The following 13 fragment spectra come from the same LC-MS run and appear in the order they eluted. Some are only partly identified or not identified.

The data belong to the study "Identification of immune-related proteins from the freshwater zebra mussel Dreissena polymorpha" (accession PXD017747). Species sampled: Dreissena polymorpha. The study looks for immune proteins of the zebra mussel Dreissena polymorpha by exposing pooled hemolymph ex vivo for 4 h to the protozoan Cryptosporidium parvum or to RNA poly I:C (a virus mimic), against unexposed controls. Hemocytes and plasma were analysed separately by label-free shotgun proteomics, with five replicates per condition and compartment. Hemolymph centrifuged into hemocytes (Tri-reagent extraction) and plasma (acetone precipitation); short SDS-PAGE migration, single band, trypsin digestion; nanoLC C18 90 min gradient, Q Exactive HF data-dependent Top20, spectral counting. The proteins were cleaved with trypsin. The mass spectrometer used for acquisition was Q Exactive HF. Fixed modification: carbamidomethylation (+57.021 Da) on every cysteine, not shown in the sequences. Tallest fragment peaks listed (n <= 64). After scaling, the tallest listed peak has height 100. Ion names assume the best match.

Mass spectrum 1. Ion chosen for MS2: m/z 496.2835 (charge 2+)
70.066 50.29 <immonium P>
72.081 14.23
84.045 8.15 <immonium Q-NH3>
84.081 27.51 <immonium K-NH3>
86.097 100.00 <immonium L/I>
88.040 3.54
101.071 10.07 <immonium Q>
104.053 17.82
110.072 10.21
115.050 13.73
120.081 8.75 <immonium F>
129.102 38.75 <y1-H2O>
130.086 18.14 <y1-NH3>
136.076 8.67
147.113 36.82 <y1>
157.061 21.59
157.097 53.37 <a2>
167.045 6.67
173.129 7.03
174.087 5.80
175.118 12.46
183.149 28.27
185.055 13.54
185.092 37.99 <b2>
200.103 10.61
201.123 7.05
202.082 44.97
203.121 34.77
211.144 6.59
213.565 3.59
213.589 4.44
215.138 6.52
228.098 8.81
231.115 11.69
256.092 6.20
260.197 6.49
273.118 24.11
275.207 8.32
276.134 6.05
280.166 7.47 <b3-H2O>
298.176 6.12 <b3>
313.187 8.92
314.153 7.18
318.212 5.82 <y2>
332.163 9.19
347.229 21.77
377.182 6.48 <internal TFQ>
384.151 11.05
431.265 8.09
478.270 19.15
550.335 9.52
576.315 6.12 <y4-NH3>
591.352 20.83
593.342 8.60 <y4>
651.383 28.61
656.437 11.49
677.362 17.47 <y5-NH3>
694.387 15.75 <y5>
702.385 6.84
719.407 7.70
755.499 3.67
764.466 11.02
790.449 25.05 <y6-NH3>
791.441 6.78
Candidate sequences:
1. SPITFQK(+43.01)K: 0.75
2. (+43.01)-SPITFQKK: 0.05
Localization is not certain.
From protein: Calponin-homology (CH) domain-containing protein (DPMN_010357, A0A9D4S1G5) | Species: Dreissena polymorpha | Measured neutral mass: 990.552 Da

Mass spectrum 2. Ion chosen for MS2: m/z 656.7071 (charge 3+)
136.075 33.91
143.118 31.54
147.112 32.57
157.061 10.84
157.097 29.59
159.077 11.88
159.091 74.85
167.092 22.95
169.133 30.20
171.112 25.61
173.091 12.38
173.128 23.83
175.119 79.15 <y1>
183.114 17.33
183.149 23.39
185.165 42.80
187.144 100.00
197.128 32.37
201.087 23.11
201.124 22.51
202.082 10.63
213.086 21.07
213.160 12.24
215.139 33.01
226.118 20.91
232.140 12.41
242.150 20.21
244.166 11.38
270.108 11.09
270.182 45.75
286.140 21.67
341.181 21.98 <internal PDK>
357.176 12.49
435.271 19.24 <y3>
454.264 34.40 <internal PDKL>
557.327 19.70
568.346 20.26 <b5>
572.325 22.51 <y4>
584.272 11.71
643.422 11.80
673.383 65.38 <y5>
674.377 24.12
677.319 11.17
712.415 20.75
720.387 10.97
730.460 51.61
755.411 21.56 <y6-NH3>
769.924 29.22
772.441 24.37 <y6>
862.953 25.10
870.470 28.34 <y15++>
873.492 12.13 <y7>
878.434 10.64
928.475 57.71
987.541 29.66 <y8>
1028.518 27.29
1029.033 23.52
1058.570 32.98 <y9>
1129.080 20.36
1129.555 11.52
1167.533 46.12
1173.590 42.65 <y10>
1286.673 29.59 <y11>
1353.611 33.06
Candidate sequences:
1. KVPDKLLDANTVTHLFR via the M+1 peak: 0.99
Share of listed intensity explained: 27% | Bond coverage: 12 of 16 | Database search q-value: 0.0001 | From protein: Proteasome subunit alpha type (DPMN_093928, A0A9D4R1C7) | Species: Dreissena polymorpha | Measured neutral mass: 1967.099 Da (M+1 peak)

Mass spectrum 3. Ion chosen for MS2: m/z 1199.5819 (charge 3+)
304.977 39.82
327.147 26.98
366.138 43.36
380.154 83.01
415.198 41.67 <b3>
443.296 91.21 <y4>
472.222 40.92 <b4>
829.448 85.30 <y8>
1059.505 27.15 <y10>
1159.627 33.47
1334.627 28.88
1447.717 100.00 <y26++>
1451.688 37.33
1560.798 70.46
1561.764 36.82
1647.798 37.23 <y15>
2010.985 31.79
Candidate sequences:
1. DIWGTEPTEFKLPAPHESPLQYDDSNNAPAKK via the M+1 peak: 0.90
Share of listed intensity explained: 50% | Bond coverage: 7 of 31 | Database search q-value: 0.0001 | From protein: Alpha-1,4 glucan phosphorylase (DPMN_089197, A0A9D4KVI1) | Species: Dreissena polymorpha | Measured neutral mass: 3595.724 Da (M+1 peak)

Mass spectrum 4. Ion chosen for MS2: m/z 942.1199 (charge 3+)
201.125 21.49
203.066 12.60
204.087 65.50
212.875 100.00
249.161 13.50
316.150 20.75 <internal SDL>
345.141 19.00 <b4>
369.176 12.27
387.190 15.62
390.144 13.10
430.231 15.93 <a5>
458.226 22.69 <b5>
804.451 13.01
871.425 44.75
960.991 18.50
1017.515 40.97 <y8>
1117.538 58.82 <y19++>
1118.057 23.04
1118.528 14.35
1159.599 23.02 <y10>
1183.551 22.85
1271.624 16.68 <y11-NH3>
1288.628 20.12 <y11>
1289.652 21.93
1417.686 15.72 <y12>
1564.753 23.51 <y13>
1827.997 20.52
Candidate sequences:
1. AASDLMAENQNLFEEAATQREEVQK via the M+2 peak: 0.90
Share of listed intensity explained: 39% | Bond coverage: 8 of 24 | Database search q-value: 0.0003 | Measured neutral mass: 2823.338 Da (M+2 peak)

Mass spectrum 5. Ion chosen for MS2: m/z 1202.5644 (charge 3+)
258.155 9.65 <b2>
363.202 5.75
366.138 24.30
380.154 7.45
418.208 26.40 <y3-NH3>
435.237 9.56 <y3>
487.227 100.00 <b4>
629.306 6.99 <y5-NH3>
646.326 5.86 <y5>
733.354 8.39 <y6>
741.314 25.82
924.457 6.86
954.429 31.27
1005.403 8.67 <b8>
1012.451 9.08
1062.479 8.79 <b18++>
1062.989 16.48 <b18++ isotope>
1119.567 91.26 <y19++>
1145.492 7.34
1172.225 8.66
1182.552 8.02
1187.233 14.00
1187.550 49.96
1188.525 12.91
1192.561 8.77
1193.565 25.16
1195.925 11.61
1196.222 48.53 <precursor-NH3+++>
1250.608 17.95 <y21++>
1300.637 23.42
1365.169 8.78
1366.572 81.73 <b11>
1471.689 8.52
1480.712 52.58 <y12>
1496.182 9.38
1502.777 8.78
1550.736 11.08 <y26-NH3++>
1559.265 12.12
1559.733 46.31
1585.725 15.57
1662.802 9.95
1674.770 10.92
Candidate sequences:
1. TRNDQCTEVFDSSLSNLRPCFLMVSPNPYR via the M+2 peak: 0.85
2. TRNDQCTEVFDSSLSN(+0.98)LRPCFLMVSPNPYR via the M+1 peak: 0.05
The extra dalton could be deamidation or an isotope peak.
Share of listed intensity explained: 55% | Bond coverage: 9 of 29 | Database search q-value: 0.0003 | From protein: VWFD domain-containing protein (DPMN_105036, A0A9D4H8U5) | Species: Dreissena polymorpha | Measured neutral mass: 3604.671 Da (M+2 peak)

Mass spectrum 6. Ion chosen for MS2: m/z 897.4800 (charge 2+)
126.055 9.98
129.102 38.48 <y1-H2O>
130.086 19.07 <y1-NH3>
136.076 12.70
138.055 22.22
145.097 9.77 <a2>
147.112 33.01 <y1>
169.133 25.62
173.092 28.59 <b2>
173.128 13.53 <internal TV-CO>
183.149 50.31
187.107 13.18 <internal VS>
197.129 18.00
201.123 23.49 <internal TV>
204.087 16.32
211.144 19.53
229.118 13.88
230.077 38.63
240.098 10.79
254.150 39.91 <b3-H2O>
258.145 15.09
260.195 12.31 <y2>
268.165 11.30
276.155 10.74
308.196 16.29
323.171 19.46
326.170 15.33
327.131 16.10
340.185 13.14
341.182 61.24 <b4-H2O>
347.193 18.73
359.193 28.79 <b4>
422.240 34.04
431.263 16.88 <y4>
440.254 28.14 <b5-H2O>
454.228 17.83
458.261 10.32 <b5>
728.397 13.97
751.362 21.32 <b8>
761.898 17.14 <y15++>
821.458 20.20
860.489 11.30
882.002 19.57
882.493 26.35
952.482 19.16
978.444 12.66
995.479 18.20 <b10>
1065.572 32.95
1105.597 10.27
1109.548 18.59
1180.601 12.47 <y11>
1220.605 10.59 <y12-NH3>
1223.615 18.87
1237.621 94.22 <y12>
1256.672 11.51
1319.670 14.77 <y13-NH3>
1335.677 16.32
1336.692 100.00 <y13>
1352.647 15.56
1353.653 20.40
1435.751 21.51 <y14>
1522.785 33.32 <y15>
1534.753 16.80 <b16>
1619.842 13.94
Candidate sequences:
1. ATVSVVGDIMGPTLGNLK, carrying a sodium ion in place of a proton (+21.982 Da) at an undetermined site: 0.90
From protein: Uncharacterized protein (DPMN_108189, A0A9D4QKP6) | Species: Dreissena polymorpha | Measured neutral mass: 1792.945 Da

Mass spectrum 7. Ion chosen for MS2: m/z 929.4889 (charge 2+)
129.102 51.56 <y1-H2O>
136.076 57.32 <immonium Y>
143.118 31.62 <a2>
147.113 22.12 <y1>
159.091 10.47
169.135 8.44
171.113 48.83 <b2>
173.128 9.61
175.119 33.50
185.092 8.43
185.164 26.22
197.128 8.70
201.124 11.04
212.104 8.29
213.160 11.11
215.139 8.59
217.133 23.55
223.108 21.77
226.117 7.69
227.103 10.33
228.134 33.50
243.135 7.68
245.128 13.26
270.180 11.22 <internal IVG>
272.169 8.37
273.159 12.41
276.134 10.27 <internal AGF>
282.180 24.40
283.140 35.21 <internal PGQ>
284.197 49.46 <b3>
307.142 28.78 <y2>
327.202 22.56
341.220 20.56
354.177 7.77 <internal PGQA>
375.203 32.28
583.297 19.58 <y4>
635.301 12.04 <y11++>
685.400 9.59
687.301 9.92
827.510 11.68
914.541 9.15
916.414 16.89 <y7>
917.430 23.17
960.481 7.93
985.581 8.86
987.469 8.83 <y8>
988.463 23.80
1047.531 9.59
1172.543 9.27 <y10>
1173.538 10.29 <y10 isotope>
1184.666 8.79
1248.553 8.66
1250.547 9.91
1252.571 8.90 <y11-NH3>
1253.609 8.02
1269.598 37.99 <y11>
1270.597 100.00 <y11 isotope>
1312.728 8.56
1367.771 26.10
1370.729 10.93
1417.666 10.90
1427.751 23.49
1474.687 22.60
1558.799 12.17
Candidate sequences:
1. AVIVGFPGQAGFEYLCK via the M+2 peak: 0.90
Share of listed intensity explained: 47% | Bond coverage: 9 of 16 | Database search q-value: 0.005 | From protein: Opine dehydrogenase domain-containing protein (DPMN_082566, A0A9D4BGY0) | Species: Dreissena polymorpha | Measured neutral mass: 1856.963 Da (M+2 peak)

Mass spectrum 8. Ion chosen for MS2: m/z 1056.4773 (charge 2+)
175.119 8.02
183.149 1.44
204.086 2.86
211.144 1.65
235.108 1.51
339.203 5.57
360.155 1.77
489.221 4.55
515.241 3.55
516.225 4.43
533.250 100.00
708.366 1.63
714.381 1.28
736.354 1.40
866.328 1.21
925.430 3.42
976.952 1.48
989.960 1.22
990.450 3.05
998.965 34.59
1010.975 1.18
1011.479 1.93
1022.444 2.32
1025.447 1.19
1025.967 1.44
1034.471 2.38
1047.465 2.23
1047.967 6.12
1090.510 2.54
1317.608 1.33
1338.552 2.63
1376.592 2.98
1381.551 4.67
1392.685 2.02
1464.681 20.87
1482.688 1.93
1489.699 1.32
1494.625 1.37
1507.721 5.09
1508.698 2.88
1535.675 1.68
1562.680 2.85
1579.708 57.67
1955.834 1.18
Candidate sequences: not identified
Measured neutral mass: 2110.940 Da

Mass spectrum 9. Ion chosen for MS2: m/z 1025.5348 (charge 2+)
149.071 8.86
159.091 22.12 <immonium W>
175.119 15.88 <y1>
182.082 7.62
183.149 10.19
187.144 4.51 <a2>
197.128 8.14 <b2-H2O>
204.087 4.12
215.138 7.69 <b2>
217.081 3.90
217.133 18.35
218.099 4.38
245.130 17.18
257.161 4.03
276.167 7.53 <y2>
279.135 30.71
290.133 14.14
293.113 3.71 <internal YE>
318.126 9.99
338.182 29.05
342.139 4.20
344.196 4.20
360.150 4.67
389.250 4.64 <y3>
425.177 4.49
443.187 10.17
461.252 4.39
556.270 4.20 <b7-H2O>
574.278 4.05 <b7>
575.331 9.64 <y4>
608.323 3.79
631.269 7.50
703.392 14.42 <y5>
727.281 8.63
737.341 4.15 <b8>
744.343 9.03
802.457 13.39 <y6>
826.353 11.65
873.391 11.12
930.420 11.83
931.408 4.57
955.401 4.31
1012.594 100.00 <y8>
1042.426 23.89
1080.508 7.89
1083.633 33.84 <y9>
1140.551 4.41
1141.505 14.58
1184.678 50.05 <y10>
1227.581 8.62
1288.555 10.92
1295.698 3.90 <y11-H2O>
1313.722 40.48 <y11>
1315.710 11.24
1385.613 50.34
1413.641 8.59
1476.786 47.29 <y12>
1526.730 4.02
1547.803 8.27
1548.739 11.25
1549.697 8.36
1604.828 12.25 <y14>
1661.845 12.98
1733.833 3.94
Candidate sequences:
1. LTSSGGAYETAPIVQWLTR: 0.99
Mass error: +0.9 ppm | Share of listed intensity explained: 47% | Bond coverage: 13 of 18 | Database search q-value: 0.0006 | Measured neutral mass: 2049.055 Da

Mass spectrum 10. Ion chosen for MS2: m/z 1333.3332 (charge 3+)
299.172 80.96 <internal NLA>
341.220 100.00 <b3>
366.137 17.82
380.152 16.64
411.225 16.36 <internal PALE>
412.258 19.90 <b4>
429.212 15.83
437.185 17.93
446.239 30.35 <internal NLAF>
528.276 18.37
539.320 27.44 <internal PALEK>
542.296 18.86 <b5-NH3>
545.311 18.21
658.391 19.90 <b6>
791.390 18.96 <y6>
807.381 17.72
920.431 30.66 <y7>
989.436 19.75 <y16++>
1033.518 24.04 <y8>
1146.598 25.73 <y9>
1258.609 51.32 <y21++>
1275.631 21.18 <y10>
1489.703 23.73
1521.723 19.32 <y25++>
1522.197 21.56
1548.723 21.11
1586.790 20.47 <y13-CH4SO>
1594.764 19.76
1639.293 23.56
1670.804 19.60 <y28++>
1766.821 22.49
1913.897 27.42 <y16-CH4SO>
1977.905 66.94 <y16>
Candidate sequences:
1. LNLAFVANLFN(+0.98)TYPALEKPDDM(+15.99)EVELIEETREEK: 0.40
2. LNLAFVANLFNTYPALEKPDDM(+15.99)EVELIEETREEK via the M+1 peak: 0.35
3. LNLAFVAN(+0.98)LFNTYPALEKPDDM(+15.99)EVELIEETREEK: 0.10
The extra dalton could be deamidation or an isotope peak.
From protein: Uncharacterized protein (DPMN_006176, A0A9D4RXI0) | Species: Dreissena polymorpha | Measured neutral mass: 3996.978 Da

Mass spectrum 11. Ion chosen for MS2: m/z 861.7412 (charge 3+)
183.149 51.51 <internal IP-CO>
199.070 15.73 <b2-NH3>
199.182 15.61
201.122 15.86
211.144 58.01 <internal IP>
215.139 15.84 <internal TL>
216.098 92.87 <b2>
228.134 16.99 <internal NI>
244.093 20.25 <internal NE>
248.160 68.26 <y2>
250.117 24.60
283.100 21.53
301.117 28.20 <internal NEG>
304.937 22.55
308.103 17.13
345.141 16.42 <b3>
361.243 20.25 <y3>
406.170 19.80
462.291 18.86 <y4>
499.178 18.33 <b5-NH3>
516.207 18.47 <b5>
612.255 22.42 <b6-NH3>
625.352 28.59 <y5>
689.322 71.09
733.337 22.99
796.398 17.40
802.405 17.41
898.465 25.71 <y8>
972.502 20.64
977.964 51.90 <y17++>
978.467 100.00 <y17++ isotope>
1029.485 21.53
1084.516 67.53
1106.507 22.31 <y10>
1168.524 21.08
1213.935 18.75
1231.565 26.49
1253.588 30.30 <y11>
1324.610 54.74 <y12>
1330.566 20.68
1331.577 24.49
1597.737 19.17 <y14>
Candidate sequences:
1. TNEGNIPIFCLAFGESADYTLTK and a sodium ion in place of a proton (+21.982 Da), position not fixed by the fragments: 0.90
From protein: Uncharacterized protein (DPMN_117771, A0A9D4JPL9) | Species: Dreissena polymorpha | Measured neutral mass: 2582.202 Da

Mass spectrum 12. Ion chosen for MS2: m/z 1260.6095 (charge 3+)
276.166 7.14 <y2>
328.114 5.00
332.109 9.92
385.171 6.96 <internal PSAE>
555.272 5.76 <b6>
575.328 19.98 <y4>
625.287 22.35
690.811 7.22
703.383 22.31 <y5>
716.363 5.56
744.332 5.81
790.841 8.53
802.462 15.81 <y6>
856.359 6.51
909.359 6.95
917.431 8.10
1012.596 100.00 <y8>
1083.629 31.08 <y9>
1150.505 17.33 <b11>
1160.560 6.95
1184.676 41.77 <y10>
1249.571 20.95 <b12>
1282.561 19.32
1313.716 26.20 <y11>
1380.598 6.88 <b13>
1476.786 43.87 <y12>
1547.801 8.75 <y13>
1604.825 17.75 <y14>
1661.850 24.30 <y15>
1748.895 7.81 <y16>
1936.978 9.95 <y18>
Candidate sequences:
1. APSAEVEMTAYVMMSMLTSSGGAYETAPIVQWLTR via the M+1 peak: 0.90
Share of listed intensity explained: 79% | Bond coverage: 18 of 34 | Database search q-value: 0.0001 | From protein: Alpha-2-macroglobulin (DPMN_107739, A0A9D4K7I7) | Species: Dreissena polymorpha | Measured neutral mass: 3778.807 Da (M+1 peak)

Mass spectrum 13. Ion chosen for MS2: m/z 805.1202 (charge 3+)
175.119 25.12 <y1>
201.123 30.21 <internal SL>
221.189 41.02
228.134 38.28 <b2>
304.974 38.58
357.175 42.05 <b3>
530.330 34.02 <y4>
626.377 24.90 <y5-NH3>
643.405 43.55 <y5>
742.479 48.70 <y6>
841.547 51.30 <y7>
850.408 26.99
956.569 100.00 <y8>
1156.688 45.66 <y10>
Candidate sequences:
1. LNEIMEKGELVSLDVVLELIR via the M+1 peak: 0.90
Share of listed intensity explained: 82% | Bond coverage: 9 of 20 | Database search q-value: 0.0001 | From protein: adenylate kinase (DPMN_152544, A0A9D4FHM8) | Species: Dreissena polymorpha | Measured neutral mass: 2412.339 Da (M+1 peak)